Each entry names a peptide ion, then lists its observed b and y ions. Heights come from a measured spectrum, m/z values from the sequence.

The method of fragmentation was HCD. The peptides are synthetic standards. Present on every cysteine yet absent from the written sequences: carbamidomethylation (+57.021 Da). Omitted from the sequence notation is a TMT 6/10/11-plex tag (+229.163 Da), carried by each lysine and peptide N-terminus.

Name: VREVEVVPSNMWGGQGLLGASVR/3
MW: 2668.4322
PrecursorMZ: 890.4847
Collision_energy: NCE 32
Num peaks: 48
175.119 9 y1+
243.174 1 b2++
274.187 3 y2+
307.695 1 b3++
329.239 3 b1+
361.219 7 y3+
421.750 19 b5++
432.257 4 y4+
471.285 27 b6++
489.278 26 y5+
520.819 61 b7++
569.345 9 b8++
600.828 5 y12++
602.362 21 y6+
612.861 14 b9++
614.382 1 b3+
666.348 1 y13++
669.883 65 b10++
715.446 7 y7+
735.403 46 b11++
772.468 34 y8+
815.412 20 y16++
828.443 12 b12++
842.493 13 b5+
856.953 12 b13++
864.946 2 y17++
885.464 24 b14++
900.526 9 y9+
941.562 26 b6+
949.493 9 b15++
957.548 28 y10+
978.004 9 b16++
979.002 3 y19++
1014.569 100 y11+
1034.546 6 b17++
1040.630 69 b7+
1091.088 3 b18++
1119.599 2 b19++
1137.683 2 b8+
1200.648 49 y12+
1224.715 5 b9+
1331.689 9 y13+
1338.758 11 b10+
1445.732 5 y14+
1469.798 13 b11+
1532.764 6 y15+
1629.817 17 y16+
1655.878 2 b12+

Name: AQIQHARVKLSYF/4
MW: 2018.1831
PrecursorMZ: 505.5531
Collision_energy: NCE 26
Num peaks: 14
166.086 33 y1+
329.150 13 y2+
404.237 13 b5++
429.266 47 b2+
450.601 20 y9+++
497.649 7 b9+++
535.344 27 b10+++
542.350 27 b3+
564.354 53 b11+++
606.869 33 y8++
618.709 100 b12+++
670.409 13 b4+
675.398 93 y9++
739.427 20 y10++

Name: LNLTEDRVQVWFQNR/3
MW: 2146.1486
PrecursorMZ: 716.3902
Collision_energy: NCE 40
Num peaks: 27
175.119 100 y1+
289.162 16 y2+
343.254 86 b1+
417.220 18 y3+
457.297 62 b2+
536.303 21 b7++
564.289 40 y4+
570.381 43 b3+
585.838 7 b8++
616.836 64 y9++
649.867 50 b9++
671.429 34 b4+
674.349 40 y10++
699.401 38 b10++
750.368 71 y5+
789.395 6 y12++
792.441 28 b11++
800.472 29 b5+
845.937 9 y13++
849.437 40 y6+
865.975 13 b12++
902.958 22 y14++
915.498 44 b6+
930.004 7 b13++
977.495 47 y7+
987.026 20 b14++
1076.564 40 y8+

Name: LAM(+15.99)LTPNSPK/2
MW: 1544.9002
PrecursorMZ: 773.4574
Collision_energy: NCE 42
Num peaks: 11
343.254 78 b1+
376.276 27 y1+
414.291 74 b2+
473.328 100 y2+
560.361 25 y3+
561.327 17 b3+
674.411 13 b4+
771.456 58 y5+
775.459 3 b5+
872.504 7 y6+
985.588 3 y7+